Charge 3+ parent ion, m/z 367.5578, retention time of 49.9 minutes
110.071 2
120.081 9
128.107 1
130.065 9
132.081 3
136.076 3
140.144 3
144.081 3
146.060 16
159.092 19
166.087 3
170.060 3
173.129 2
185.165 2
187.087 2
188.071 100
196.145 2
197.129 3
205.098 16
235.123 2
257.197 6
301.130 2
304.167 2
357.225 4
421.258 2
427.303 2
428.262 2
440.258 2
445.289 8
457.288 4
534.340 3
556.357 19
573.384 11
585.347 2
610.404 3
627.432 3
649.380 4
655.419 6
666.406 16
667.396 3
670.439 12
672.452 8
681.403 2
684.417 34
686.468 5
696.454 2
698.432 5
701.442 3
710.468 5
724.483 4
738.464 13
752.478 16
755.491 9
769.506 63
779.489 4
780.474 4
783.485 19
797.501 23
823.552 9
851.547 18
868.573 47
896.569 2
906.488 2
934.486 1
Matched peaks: 205.098 = y1 | 304.167 = y2 | 357.225 = b3 | 428.262 = b4 | 556.357 = b5 | 684.417 = b6 | 797.501 = b7 | 896.569 = b8 | 187.087 = y1-H2O | 666.406 = b6-H2O | 667.396 = b6-NH3 | 779.489 = b7-H2O | 780.474 = b7-NH3 | 173.129 = a2 | 769.506 = a7 | 868.573 = a8 | 457.288 = int TRAK | 159.092 = imm. W
Assignment: VTRAKQIVW 0.99
Molecular formula: C51H85N15O12
Intensity explained: 43%
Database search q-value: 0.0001
Order taken from the database: V1-R3

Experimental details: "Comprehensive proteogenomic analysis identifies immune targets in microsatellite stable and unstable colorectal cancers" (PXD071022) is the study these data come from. Sample from Homo sapiens. Recorded for this sample: material: primary tumor tissue (colon); clinical group: colorectal adenocarcinoma; extract: HLA class I peptides (W6/32 immunoprecipitation). A protease was not used on the sample before the peptides were measured. Mass spectrometer used: Orbitrap Ascend.